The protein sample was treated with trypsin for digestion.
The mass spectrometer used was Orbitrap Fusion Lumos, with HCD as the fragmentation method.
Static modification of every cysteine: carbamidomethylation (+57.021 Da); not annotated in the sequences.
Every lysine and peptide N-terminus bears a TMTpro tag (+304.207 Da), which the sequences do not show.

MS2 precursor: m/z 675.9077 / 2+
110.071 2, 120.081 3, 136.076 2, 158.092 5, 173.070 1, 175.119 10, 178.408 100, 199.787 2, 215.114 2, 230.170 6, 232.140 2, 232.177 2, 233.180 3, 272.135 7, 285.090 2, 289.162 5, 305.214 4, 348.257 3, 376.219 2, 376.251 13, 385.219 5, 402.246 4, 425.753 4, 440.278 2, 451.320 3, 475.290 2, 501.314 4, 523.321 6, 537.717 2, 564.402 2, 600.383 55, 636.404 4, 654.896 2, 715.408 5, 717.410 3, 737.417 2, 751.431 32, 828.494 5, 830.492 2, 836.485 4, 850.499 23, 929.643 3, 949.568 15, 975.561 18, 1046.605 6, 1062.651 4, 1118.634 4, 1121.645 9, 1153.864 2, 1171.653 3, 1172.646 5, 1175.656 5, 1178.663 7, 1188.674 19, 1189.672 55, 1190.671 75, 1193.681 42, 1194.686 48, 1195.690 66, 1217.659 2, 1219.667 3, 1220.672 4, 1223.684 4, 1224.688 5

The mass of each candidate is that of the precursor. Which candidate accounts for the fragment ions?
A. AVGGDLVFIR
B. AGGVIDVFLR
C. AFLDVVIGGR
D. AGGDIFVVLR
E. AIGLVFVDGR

C, AFLDVVIGGR. b and y ions matched in the spectrum: 3 for A, 3 for B, 16 for C, 3 for D and 4 for E.

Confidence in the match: 99%
Fragment annotation: imm F 120.081 | y1-NH3 158.092 | y1 175.119 | y2-NH3 215.114 | y2 232.140 | y3-NH3 272.135 | y3 289.162 | cleaved tag 305.214 | a1 348.257 | b1 376.251 | y4-NH3 385.219 | y4 402.246 | y5 501.314 | b2 523.321 | y6 600.383 | b3 636.404 | y7 715.408 | b4 751.431 | y8 828.494 | b5 850.499 | b6 949.568 | y9 975.561 | b7 1062.651